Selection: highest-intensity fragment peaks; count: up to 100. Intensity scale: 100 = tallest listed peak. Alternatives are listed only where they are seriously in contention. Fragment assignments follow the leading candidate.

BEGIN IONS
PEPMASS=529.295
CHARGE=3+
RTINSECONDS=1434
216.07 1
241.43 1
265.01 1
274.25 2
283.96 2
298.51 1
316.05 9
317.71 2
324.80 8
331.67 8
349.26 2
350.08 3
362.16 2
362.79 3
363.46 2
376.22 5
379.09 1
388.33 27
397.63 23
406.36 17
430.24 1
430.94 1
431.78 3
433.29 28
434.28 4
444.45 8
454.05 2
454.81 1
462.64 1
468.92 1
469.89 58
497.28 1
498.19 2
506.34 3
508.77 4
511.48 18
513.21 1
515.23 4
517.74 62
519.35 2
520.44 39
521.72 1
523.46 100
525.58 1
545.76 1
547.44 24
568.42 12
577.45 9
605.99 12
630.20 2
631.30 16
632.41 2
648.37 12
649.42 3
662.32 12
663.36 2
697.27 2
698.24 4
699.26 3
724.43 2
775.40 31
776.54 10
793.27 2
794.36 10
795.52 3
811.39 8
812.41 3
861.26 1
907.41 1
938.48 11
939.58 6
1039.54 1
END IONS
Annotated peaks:
376.22 y1 +K[TMT6plex]
433.29 y2 +G
547.44 y3 +N
274.25 y3^2
648.37 y4 +T
324.80 y4^2
811.39 y5 +Y
406.36 y5^2
515.23 b3 +[TMT6plex]-GNN
662.32 b4 +F
775.40 b5 +L
388.33 b5^2
938.48 b6 +Y
469.89 b6^2
1039.54 b7 +T
520.44 b7^2
577.45 b8^2 +N
605.99 b9^2 +G
631.30 y4-17
794.36 y5-17
511.48 b7-18^2
568.42 b8-18^2
523.46 p-18^3
434.28 y2 iso1
632.41 y4-17 iso1
649.42 y4 iso1
663.36 b4 iso1
776.54 b5 iso1
795.52 y5-17 iso1
812.41 y5 iso1
939.58 b6 iso1
Potential peptides:
1) [TMT6plex]-GNNFLYTNGK[TMT6plex]: 99%
PTMs: a TMT 6/10/11-plex tag on the N-terminus and a TMT 6/10/11-plex tag on K10
Theoretical neutral mass: 1584.8666 Da
Share of listed intensity explained: 74%
Cleavages seen: 7 of 9
Protein: WD repeat-containing protein 1 (WDR1, O75083)
Position in protein: 29-38

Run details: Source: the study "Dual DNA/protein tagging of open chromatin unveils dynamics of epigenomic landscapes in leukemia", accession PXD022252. Derived from Homo sapiens. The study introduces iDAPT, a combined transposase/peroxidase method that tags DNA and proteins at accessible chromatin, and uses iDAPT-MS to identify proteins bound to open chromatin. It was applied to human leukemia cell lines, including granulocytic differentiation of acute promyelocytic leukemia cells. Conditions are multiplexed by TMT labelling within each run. Experimental condition: material: nuclear lysate; extract: streptavidin enrichment of biotin-tagged chromatin proteins. Proteolysis was carried out with trypsin. These are CID spectra acquired on LTQ Orbitrap. Fragment tolerance: 0.5 m/z.